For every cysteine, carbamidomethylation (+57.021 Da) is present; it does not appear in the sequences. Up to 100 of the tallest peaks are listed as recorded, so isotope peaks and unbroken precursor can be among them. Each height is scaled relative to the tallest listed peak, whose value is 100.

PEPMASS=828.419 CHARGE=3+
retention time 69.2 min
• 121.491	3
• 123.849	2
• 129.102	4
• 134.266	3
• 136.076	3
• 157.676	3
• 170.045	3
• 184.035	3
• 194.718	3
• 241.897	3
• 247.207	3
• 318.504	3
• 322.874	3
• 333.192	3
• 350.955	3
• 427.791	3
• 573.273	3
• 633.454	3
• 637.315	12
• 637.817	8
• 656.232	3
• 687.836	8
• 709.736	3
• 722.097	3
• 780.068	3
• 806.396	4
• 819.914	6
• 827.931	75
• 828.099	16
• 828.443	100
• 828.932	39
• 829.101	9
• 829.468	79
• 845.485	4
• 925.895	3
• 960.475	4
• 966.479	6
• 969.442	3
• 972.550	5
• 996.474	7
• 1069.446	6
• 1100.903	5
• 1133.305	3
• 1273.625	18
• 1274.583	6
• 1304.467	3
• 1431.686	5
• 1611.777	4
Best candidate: QNYTLYVGGITPTDDIEEIVSR
Confidence in the match: tentative
Runners-up: none
Precursor neutral mass: 2482.235 Da
Peak identities: 136.076 imm Y, 637.315 y(11)(2+), 637.817 y(11)(2+) isotope, 687.836 y(12)(2+), 996.474 b(9), 1273.625 y(11)

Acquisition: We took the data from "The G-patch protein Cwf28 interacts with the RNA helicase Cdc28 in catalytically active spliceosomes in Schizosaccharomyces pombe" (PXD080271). This sample is of Schizosaccharomyces pombe origin. Experimental condition: strain: h- cwf28-TAP::KanMX4; genotype: Cwf28 C-terminally TAP-tagged; material: tandem affinity purification eluate from cells; treatment: bait: Cwf28-TAP; medium: YE + 5S, 32 °C; extract: tandem affinity purification, tryptic digest. The digesting enzyme was trypsin. The peptide ions were fragmented by HCD; the mass spectrometer was LTQ Orbitrap Elite.